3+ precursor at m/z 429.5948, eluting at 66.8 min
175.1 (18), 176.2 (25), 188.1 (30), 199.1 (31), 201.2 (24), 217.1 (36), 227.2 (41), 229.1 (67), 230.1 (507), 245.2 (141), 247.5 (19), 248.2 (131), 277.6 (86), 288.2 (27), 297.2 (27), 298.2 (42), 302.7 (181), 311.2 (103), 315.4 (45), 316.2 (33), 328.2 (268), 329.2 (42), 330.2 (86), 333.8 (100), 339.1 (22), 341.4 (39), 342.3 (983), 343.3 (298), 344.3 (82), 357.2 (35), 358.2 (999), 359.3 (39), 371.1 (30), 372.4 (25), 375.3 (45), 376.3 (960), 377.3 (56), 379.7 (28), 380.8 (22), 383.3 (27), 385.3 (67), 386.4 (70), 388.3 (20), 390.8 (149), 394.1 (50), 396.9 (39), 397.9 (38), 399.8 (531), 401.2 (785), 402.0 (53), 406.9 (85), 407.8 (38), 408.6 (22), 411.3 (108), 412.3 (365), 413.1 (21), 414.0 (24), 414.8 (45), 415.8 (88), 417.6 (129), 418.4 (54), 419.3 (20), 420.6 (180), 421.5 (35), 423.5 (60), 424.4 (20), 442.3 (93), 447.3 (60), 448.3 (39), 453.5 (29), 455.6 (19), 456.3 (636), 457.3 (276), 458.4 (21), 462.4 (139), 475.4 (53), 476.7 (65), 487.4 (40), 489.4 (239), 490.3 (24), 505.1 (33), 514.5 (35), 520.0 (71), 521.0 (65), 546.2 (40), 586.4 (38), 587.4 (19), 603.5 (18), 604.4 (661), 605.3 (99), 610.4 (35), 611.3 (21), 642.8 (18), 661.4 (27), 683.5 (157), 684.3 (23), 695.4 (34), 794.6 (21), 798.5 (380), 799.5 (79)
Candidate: (tmt)-LNPEDIK(tmt)
Confidence in the match: very high
Also possible: none
Modifications: a TMT 6/10/11-plex tag on the N-terminus and a TMT 6/10/11-plex tag on K7; Calculated monoisotopic mass: 1285.7647 Da; Bonds covered: 4 of 6; Protein's organism: Homo sapiens; Order not fixed by the main ion series: L1-N2, P3-E4
Ions assigned: b4^2 342.3, y1 376.3, y3 604.4, b6^2 456.3, b5^2 399.8, b5 798.5, y2 489.4, y3^2 302.7, b4 683.5, b5-18^2 390.8, y2^2 245.2, y3 13C 605.3, y5^2 415.8, y5-18^2 406.9, b5 13C 799.5, y1 13C 377.3, y3-18 586.4, y2 13C 490.3, b4 13C 684.3, y3-18 13C 587.4

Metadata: Sample organism: Homo sapiens. Recorded for this sample: fraction: 2. Digestion protease: trypsin. Which instrument and fragmentation? Orbitrap Fusion Lumos and CID. Fragment tolerance: 0.5 m/z.